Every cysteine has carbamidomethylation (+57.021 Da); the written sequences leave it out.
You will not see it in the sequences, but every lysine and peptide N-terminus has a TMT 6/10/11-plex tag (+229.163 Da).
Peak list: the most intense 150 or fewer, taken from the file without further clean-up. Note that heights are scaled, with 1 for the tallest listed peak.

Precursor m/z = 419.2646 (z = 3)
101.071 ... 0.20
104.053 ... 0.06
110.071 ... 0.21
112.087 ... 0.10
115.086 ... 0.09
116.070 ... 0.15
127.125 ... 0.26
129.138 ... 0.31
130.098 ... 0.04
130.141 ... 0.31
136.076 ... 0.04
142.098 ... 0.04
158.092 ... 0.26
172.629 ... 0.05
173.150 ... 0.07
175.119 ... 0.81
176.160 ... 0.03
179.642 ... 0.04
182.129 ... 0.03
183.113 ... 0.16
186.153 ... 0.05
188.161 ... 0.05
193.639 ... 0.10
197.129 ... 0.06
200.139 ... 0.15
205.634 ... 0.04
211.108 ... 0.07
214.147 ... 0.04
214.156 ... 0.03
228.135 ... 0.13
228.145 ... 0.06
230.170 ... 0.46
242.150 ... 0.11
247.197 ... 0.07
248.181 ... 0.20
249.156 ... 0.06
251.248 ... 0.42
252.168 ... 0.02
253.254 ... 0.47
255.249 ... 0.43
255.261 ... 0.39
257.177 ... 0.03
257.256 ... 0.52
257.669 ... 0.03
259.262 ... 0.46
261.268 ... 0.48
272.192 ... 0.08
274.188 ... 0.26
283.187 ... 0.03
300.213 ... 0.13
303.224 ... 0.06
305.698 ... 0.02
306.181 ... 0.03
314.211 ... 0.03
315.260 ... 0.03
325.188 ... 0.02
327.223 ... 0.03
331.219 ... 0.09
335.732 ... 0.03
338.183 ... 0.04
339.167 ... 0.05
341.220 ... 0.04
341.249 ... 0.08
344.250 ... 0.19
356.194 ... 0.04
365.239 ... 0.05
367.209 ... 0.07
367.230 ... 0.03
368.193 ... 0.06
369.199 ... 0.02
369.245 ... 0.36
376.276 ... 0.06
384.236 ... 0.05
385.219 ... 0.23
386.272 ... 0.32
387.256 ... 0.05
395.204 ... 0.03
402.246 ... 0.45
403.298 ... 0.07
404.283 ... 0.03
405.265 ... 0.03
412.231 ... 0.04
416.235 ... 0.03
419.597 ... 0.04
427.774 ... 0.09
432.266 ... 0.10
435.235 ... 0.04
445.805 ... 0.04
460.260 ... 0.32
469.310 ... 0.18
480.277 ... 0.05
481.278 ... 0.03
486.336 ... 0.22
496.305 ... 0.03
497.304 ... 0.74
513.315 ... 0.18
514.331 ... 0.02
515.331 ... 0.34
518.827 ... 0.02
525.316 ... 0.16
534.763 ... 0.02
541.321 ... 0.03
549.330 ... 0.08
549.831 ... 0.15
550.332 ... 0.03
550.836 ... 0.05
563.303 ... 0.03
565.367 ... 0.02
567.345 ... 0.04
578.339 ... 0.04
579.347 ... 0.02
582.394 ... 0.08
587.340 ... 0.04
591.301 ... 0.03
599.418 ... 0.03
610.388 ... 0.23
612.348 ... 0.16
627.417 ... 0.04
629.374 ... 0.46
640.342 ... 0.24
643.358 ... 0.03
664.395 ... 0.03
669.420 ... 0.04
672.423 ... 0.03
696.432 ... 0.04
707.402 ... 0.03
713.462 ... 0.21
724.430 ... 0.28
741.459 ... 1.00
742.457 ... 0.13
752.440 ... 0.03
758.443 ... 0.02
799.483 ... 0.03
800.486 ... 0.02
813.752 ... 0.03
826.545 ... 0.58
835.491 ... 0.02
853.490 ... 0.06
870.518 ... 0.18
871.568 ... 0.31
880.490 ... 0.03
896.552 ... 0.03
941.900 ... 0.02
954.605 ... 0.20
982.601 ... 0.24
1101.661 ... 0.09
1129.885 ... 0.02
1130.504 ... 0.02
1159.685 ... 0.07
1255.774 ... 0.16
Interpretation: RQLNIQVR
Certainty: good, 90%
Calculated mass: 1254.7723 Da | Intensity explained: 46% | Bonds covered: 7 of 7 | Residues whose order the peaks leave open: none
Peak identities:
* 101.071 = immonium Q
* 112.087 = immonium R-NH3
* 127.125 = reporter
* 129.138 = reporter
* 130.141 = reporter
* 158.092 = y1-NH3
* 175.119 = y1
* 193.639 = b1++
* 230.170 = intact tag
* 249.156 = b2-NH3++
* 257.669 = b2++
* 274.188 = y2
* 305.698 = b3-NH3++
* 314.211 = b3++
* 341.220 = int LNI
* 356.194 = int QLN
* 384.236 = y3-H2O
* 385.219 = y3-NH3
* 386.272 = b1
* 402.246 = y3
* 427.774 = b5++
* 486.336 = a2
* 497.304 = b2-NH3
* 514.331 = b2
* 515.331 = y4
* 599.418 = a3
* 610.388 = b3-NH3
* 612.348 = y5-NH3
* 627.417 = b3
* 629.374 = y5
* 713.462 = a4
* 724.430 = b4-NH3
* 741.459 = b4
* 742.457 = b4 M+1
* 853.490 = y7-NH3
* 870.518 = y7
* 954.605 = a6
* 982.601 = b6
* 1255.774 = prec

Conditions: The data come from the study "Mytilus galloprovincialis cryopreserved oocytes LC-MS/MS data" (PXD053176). This one is from Mytilus galloprovincialis. Recorded for this sample: material: oocytes; multiplexed conditions: seawater control, DMSO 1.5 M, ethylene glycol 1.5 M, each cryoprotectant with flash freezing or monitored slow freezing; fraction: 7. Enzyme used for proteolysis: trypsin. Acquisition instrument: LTQ Orbitrap Elite.